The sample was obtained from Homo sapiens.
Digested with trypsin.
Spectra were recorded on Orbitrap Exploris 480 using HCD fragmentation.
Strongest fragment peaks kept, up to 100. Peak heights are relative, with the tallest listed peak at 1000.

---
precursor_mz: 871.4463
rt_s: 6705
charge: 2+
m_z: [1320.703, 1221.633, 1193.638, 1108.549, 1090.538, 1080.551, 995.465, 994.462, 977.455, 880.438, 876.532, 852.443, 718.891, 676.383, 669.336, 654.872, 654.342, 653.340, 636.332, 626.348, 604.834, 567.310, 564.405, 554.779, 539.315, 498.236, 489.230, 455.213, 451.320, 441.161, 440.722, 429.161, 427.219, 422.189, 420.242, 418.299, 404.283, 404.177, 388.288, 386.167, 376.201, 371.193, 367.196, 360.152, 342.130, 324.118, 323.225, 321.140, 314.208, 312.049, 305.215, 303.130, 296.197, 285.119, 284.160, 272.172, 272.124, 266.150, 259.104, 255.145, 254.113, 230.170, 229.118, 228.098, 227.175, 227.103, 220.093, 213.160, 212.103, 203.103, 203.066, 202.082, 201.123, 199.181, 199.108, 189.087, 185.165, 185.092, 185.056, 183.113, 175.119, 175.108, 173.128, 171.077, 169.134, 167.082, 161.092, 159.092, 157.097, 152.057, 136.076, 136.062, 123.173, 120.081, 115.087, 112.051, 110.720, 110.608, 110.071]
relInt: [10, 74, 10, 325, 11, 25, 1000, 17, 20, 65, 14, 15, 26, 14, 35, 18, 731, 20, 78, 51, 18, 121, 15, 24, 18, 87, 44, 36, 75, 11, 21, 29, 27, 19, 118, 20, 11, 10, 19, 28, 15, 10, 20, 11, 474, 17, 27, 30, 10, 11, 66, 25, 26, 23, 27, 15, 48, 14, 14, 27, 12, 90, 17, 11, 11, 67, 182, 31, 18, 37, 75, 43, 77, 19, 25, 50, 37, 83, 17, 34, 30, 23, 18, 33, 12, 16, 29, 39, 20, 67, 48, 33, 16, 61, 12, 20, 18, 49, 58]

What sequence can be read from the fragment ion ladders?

The precursor at m/z 871.4463 with charge 2+ has a neutral mass of 1740.878 Da.

From the C-terminus, the y series, with water plus one proton (19.018) as its origin:
y2 220.093: +201.075 = perhaps N + S (order unknown)
y3 321.140: +101.047 = T
y4 422.189: +101.049 = T
From the last y ion to the intact peptide (MH+): 1319.70 = an unassigned stretch

b series from the N-terminal end, starting value H+ (1.007):
b1 420.242: +419.235 = D with the terminal +304.21
b2 567.310: +147.068 = F
b3 654.342: +87.032 = S
b5 880.438: +226.096 = perhaps E + P (order unknown)
b6 995.465: +115.027 = D
b7 1108.549: +113.084 = L/I
b8 1221.633: +113.084 = L/I
b9 1320.703: +99.070 = V

Putting the steps together: (tmtpro)-DFS[gap 226.096]DLLVTT[gap 201.075]. This is not a full sequence. Each L may be isoleucine.

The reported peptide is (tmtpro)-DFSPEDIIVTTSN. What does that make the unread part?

226.096 = PE (calculated 226.095)
201.075 = SN (calculated 201.075)
Total: 1740.874 Da calculated, 1740.878 Da from the precursor.

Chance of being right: 99%
Fragment annotation: 220.093 = y2+ | 321.140 = y3+ | 422.189 = y4+ | 420.242 = b1+ | 567.310 = b2+ | 654.342 = b3+ | 880.438 = b5+ | 995.465 = b6+ | 1108.549 = b7+ | 1221.633 = b8+ | 1320.703 = b9+ | 202.082 = y2-H2O+ | 203.066 = y2-NH3+ | 303.130 = y3-H2O+ | 404.177 = y4-H2O+ | 636.332 = b3-H2O+ | 977.455 = b6-H2O+ | 1090.538 = b7-H2O+ | 539.315 = a2+ | 626.348 = a3+ | 852.443 = a5+ | 1080.551 = a7+ | 1193.638 = a8+ | 157.097 = internal SP-CO | 161.092 = internal TS-CO | 167.082 = internal SP-H2O | 171.077 = internal TS-H2O | 173.128 = internal VT-CO | 175.108 = internal TT-CO | 183.113 = internal VT-H2O | 185.092 = internal SP | 185.165 = internal IV-CO | 189.087 = internal TS | 199.108 = internal PE-CO | 199.181 = internal II-CO | 201.123 = internal VT | 203.103 = internal TT | 213.160 = internal IV | 227.103 = internal PE | 227.175 = internal II | 229.118 = internal DI | 296.197 = internal IVT-H2O | 314.208 = internal IVT | 324.118 = internal PED-H2O | 342.130 = internal PED | 429.161 = internal SPED | 455.213 = internal PEDI | 120.081 = F immonium | 305.215 = tag ion